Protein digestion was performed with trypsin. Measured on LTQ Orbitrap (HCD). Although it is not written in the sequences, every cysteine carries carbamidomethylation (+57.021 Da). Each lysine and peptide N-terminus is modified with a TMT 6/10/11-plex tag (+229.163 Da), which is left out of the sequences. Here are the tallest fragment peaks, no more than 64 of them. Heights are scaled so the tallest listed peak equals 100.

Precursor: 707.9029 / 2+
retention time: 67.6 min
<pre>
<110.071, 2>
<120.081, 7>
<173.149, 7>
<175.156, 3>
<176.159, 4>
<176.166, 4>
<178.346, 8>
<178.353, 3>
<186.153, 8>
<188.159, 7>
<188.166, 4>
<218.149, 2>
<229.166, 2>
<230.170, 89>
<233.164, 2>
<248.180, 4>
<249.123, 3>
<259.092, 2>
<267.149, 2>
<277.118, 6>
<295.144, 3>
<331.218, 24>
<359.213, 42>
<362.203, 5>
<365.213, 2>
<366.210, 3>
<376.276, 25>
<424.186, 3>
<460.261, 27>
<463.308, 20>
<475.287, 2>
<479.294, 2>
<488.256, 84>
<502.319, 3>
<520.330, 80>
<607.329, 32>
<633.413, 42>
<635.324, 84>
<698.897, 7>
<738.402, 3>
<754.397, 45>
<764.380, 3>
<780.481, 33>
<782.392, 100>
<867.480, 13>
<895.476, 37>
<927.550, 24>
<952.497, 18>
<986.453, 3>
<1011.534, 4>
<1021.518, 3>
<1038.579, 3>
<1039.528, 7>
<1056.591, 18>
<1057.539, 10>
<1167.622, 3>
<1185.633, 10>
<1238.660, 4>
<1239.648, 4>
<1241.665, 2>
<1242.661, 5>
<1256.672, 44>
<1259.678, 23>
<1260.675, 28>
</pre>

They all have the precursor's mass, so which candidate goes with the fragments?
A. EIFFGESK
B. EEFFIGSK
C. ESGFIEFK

Candidate B.

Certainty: confident
Interpreted peaks:
m/z 782.392: b4
m/z 230.170: whole tag
m/z 635.324: b3
m/z 488.256: b2
m/z 520.330: y3
m/z 754.397: a4
m/z 359.213: b1
m/z 633.413: y4
m/z 895.476: b5
m/z 780.481: y5
m/z 607.329: a3
m/z 460.261: a2
m/z 376.276: y1
m/z 331.218: a1
m/z 927.550: y6
m/z 463.308: y2
m/z 1056.591: y7
m/z 952.497: b6
m/z 867.480: a5
m/z 120.081: immonium F
m/z 698.897: parent-H2O++
m/z 1039.528: b7
m/z 277.118: int(EF)
m/z 1011.534: a7
m/z 295.144: int(FF)
m/z 424.186: int(EFF)
m/z 1038.579: y7-H2O
m/z 1021.518: b7-H2O
m/z 249.123: int(EF-CO)
m/z 764.380: b4-H2O
m/z 502.319: y3-H2O
m/z 267.149: int(FF-CO)